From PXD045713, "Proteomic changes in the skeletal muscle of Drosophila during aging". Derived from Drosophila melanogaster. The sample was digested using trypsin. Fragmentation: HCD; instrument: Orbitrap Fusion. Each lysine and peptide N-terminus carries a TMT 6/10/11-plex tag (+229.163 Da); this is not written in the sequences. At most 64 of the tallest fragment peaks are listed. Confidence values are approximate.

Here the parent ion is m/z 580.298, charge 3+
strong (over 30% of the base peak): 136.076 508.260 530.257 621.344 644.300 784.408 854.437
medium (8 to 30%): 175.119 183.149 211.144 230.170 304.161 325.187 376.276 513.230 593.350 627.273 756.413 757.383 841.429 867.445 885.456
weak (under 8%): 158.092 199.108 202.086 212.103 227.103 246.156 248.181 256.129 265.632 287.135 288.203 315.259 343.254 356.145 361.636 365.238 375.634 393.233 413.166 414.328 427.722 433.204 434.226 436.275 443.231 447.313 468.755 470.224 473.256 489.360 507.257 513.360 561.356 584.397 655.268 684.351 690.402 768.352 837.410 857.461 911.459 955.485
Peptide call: YDLYTPLNPEER
Est. probability: 99%
Share of listed intensity explained: 86%
Bond coverage: 11 of 11
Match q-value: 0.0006
Organism: Drosophila melanogaster
Residues the ladder does not order: none
Fragment assignments: y1 at 175.119 | y2 at 304.161 | y3 at 433.204 | y4 at 530.257 | y4++ at 265.632 | y5 at 644.300 | y6 at 757.383 | y7 at 854.437 | y7++ at 427.722 | y8 at 955.485 | b1 at 393.233 | b2 at 508.260 | b3 at 621.344 | b4 at 784.408 | b5 at 885.456 | y1-NH3 at 158.092 | y2-NH3 at 287.135 | y4-NH3 at 513.230 | y5-NH3 at 627.273 | y7-NH3 at 837.410 | b5-H2O at 867.445 | a1 at 365.238 | a3 at 593.350 | a4 at 756.413 | a5 at 857.461 | int(PL-CO) at 183.149 | int(TP) at 199.108 | int(PL) at 211.144 | int(NP) at 212.103 | int(PE) at 227.103 | int(PLN) at 325.187 | int(PEE) at 356.145 | imm Y at 136.076 | whole tag at 230.170